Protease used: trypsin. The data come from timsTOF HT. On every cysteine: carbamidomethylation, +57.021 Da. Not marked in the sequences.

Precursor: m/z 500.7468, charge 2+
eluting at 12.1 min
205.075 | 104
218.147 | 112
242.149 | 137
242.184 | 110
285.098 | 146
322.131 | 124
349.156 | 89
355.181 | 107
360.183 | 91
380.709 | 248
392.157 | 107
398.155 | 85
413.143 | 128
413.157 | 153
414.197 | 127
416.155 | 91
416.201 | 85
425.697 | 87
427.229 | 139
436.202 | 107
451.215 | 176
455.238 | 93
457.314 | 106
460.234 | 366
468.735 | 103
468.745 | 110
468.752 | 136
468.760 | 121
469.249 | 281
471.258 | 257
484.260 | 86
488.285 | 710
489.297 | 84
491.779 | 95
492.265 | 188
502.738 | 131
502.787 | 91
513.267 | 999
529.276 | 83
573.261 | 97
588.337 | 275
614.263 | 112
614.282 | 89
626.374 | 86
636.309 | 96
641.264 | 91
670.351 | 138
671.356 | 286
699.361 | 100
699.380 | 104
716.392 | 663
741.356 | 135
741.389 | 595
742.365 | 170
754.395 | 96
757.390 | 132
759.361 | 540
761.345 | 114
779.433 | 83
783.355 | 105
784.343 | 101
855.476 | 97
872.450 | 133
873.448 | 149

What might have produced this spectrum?
M[Oxidation]HQIDAAAK
Posterior probability: 0.99

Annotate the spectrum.
y2: 218.15
b2: 285.10
b3: 413.16
y8++: 427.23
precursor-CH4SO++: 468.75
y6: 588.34
b5: 641.26
y7-NH3: 699.36
y7: 716.39
b7: 783.36

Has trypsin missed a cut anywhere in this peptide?
It has none.

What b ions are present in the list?
b2, b3, b5 and b7.